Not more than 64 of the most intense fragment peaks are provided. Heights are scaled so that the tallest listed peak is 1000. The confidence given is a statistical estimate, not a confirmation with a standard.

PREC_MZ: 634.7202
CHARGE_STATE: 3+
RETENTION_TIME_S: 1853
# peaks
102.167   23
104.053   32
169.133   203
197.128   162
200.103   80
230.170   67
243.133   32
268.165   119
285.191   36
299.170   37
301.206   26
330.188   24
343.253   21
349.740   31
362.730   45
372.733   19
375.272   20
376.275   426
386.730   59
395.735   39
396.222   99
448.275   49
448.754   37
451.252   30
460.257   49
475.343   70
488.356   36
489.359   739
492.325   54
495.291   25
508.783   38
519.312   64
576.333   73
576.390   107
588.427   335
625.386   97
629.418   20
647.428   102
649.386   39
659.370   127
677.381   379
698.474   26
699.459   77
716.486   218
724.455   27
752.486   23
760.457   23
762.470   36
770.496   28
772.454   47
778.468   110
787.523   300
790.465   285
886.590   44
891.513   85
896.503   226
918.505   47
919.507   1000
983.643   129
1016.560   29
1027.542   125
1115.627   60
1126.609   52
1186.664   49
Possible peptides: {"[TMT6plex]-AFAGTLEPVAQVLK[TMT6plex]": "99%"}
Modifications: a TMT 6/10/11-plex tag on the N-terminus and a TMT 6/10/11-plex tag on K14
Intensity explained: 78%
Bond coverage: 13 of 13
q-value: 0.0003
Organism: Chaetomium thermophilum
Observed mass: 1901.139 Da
Order taken from the database: none
Labelled peaks: b7 919.507, y2 489.359, y1 376.275, b5 677.381, y3 588.427, y5 787.523, b6 790.465, y4 716.486, internal PV-CO 169.133, internal PV 197.128, y7 983.643, b5-H2O 659.370, internal PVA 268.165, internal PVAQ 396.222, a7 891.513, internal AQ 200.103, y4-NH3 699.459, b4 576.333, cleaved tag 230.170, b3 519.312, b9 1115.627, y7++ 492.325, b2 448.275, b10 1186.664, b6-H2O 772.454, y6 886.590, a5 649.386, internal VAQ 299.170, a6 762.470, internal LE 243.133, b8 1016.560, y5-NH3 770.496, y4-H2O 698.474, b1 301.206, internal PVAQV 495.291
Likely interfering peptide: [TMT6plex]-LPAGGVGDMVMATVK[TMT6plex] [z=3] - y2 475.343, y3 576.390, b5 625.386, y4 647.428, b6 724.455, y5 778.468, b8 896.503, b9 1027.542, b10 1126.609

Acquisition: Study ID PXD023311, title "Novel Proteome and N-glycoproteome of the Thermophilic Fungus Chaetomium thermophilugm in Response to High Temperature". Source species: Thermochaetoides thermophila. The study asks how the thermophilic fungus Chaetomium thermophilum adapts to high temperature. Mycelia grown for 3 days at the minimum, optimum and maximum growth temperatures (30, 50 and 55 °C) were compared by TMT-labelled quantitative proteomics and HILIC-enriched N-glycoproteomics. Sample details: strain: CGMCC 3.17990; material: mycelium; medium: CCM medium; time: 3 days growth; temperature: 30, 50 and 55 °C mixed in one TMT set; fraction: 18. The digestion used trypsin. Mass spectrometer Q Exactive Plus, fragmentation HCD.